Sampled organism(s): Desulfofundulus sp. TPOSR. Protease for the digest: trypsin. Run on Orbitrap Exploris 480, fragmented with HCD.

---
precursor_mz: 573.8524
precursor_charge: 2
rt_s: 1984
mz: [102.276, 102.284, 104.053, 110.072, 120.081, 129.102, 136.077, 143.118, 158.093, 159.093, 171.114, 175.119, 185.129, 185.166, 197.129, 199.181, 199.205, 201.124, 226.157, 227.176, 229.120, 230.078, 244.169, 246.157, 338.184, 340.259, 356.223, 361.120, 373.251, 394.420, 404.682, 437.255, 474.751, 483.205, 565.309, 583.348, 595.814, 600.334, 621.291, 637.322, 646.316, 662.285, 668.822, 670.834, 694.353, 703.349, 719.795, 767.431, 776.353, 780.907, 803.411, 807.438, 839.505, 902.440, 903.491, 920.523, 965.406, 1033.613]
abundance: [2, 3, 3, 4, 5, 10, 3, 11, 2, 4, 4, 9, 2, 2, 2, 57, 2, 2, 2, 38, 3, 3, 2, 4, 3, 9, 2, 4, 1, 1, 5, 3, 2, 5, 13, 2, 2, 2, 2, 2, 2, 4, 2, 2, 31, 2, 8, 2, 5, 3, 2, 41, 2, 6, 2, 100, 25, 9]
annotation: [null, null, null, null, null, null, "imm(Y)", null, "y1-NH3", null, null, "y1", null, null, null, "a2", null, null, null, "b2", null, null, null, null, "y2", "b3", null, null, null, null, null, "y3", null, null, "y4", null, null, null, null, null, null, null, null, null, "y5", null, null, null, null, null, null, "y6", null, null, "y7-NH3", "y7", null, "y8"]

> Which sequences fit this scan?
IILLEQVYR, confident

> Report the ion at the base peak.
At m/z 920.523: y7, corresponding to the last 7 residues (LLEQVYR), charge 1+.

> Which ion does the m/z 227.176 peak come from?
Peak at m/z 227.176, assigned b2: the first 2 residues (II), charge 1+.

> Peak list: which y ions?
y1, y2, y3, y4, y5, y6, y7 and y8.

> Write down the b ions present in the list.
b2 and b3.